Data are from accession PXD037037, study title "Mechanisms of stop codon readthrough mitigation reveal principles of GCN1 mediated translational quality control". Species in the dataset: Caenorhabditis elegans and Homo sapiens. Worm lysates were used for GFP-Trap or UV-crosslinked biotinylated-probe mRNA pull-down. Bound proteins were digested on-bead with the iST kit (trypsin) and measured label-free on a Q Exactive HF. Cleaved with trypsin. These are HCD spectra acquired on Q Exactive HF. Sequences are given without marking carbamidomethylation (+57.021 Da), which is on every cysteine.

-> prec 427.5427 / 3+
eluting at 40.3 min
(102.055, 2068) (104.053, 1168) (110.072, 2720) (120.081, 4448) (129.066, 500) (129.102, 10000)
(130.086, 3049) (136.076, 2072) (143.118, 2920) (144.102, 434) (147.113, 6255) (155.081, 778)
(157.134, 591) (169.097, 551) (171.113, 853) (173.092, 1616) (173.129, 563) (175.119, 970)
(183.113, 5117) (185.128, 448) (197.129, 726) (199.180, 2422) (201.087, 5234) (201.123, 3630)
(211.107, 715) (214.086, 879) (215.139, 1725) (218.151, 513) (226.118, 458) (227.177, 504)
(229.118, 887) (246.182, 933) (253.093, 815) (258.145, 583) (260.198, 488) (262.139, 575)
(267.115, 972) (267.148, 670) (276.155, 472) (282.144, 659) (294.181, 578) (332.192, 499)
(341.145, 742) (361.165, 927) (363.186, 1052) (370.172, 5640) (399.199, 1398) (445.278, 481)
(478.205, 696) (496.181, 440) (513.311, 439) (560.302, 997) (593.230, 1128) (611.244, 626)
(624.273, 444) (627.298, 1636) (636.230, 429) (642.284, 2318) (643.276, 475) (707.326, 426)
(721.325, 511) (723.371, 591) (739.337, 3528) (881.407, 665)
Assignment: EVAEIPGADHDK
How sure: confident
Elemental formula: C54H85N15O21
Theoretical neutral mass: 1279.6044 Da
Error: +1.4 ppm
Bond coverage: 6 of 11
Protein match: Signal recognition particle subunit SRP68 (srpa-68, Q20822)
Protein positions: 391-402
Organism: Caenorhabditis elegans
Measured neutral mass: 1279.606 Da
Residues whose order the peaks leave open: E1-V2, A3-I5, G7-D9
Explained peaks:
(102.055, 2068)[a1] (104.053, 1168)[none] (110.072, 2720)[Imm-H] (120.081, 4448)[none] (129.066, 500)[none] (129.102, 10000)[y1-H2O]
(130.086, 3049)[y1-NH3] (136.076, 2072)[none] (143.118, 2920)[none] (144.102, 434)[none] (147.113, 6255)[y1] (155.081, 778)[none]
(157.134, 591)[none] (169.097, 551)[none] (171.113, 853)[none] (173.092, 1616)[none] (173.129, 563)[none] (175.119, 970)[none]
(183.113, 5117)[none] (185.128, 448)[none] (197.129, 726)[none] (199.180, 2422)[none] (201.087, 5234)[none] (201.123, 3630)[a2]
(211.107, 715)[b2-H2O] (214.086, 879)[none] (215.139, 1725)[none] (218.151, 513)[none] (226.118, 458)[internal PGA] (227.177, 504)[none]
(229.118, 887)[b2] (246.182, 933)[none] (253.093, 815)[none] (258.145, 583)[none] (260.198, 488)[none] (262.139, 575)[y2]
(267.115, 972)[none] (267.148, 670)[none] (276.155, 472)[none] (282.144, 659)[b3-H2O] (294.181, 578)[none] (332.192, 499)[none]
(341.145, 742)[internal PGAD] (361.165, 927)[y7-H2O^2] (363.186, 1052)[none] (370.172, 5640)[y7^2] (399.199, 1398)[y3] (445.278, 481)[none]
(478.205, 696)[internal PGADH] (496.181, 440)[none] (513.311, 439)[none] (560.302, 997)[none] (593.230, 1128)[internal PGADHD] (611.244, 626)[none]
(624.273, 444)[y6-H2O] (627.298, 1636)[none] (636.230, 429)[none] (642.284, 2318)[y6] (643.276, 475)[none] (707.326, 426)[none]
(721.325, 511)[y7-H2O] (723.371, 591)[none] (739.337, 3528)[y7] (881.407, 665)[none]